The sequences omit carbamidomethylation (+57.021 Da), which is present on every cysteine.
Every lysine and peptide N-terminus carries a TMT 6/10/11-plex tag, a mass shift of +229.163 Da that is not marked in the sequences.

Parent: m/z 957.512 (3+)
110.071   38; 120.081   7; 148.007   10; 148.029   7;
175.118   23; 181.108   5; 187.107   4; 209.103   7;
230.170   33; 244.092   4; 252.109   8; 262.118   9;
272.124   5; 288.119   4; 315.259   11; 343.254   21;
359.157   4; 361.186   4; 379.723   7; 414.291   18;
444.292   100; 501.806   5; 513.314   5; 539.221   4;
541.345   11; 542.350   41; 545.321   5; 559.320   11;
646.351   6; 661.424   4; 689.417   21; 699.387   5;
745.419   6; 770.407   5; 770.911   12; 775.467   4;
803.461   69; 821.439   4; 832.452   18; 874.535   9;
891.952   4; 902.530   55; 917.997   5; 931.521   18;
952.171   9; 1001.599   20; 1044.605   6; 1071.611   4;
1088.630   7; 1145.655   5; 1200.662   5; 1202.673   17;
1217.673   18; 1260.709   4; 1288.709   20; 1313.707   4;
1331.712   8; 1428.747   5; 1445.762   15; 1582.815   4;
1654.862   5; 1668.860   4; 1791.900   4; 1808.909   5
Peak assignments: 175.118 = y(1) +R; 444.292 = y(4) +GVI; 559.320 = y(5) +D; 646.351 = y(6) +S; 745.419 = y(7) +V; 832.452 = y(8) +S; 931.521 = y(9) +V; 1044.605 = y(10) +I; 1145.655 = y(11) +T; 1202.673 = y(12) +G; 1331.712 = y(13) +E; 1445.762 = y(14) +N; 1582.815 = y(15) +H; 891.952 = y(17) 2+ +EA; 343.254 = b(1) +I; 414.291 = b(2) +A; 542.350 = b(3) +Q; 689.417 = b(4) +F; 803.461 = b(5) +N; 902.530 = b(6) +V; 1001.599 = b(7) +V; 1088.630 = b(8) +S; 1217.673 = b(9) +E; 1288.709 = b(10) +A; 770.407 = b(12) 2+ +HN; 1668.860 = b(13) +E; 1313.707 = y(13)-H2O; 1071.611 = b(8)-NH3; 1808.909 = b(15)-H2O; 315.259 = a(1); 661.424 = a(4); 775.467 = a(5); 874.535 = a(6); 1260.709 = a(10); 181.108 = int AH-CO; 187.107 = int VS; 209.103 = int AH; 244.092 = int NE; 252.109 = int HN; 262.118 = int FN; 272.124 = int DGV; 288.119 = int SEA; 359.157 = int VSDG; 361.186 = int FNV; 110.071 = Imm-H; 120.081 = Imm-F; 230.170 = intact tag
Shortlist:
- IAQFNVVSEAHNEGTIVSVSDGVIR (99%)
Share of listed intensity explained: 87% | Cleavages seen: 22 of 24 | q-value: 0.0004 | Order not fixed by the main ion series: G22-I24

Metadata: Digestion was done with trypsin. Instrument of acquisition: Orbitrap Fusion Lumos.